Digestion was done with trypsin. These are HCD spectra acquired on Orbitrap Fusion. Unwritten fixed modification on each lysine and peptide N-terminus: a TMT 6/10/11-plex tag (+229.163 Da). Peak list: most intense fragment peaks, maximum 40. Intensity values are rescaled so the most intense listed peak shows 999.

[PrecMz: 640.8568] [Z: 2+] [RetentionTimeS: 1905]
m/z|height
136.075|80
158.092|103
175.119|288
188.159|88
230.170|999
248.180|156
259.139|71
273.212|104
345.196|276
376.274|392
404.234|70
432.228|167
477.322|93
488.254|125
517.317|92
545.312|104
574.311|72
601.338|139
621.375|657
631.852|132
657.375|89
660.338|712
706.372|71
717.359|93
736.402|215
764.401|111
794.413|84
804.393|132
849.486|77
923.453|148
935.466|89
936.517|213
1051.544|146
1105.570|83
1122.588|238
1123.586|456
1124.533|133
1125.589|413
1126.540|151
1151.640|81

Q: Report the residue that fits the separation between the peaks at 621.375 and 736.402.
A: A gap of 115.027 fits aspartate (D), residue mass 115.027.

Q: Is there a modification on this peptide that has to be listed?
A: Nope.

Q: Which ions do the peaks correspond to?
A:
tag ion: 230.170
b1: 345.196
y1: 376.274
a2: 404.234
b2: 432.228
y2: 477.322
a3: 517.317
b3: 545.312
y4: 621.375
prec-H2O++: 631.852
b4: 660.338
b5: 717.359
y5: 736.402
b6: 804.393
y6: 849.486
y7: 936.517

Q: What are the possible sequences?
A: DSLDGSTK (confident, 99%)

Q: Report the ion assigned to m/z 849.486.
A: You are looking at y6 at m/z 849.486, which corresponds to the last 6 residues (LDGSTK), charge 1+.

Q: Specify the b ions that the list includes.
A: b1, b2, b3, b4, b5 and b6.

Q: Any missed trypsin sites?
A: Zero.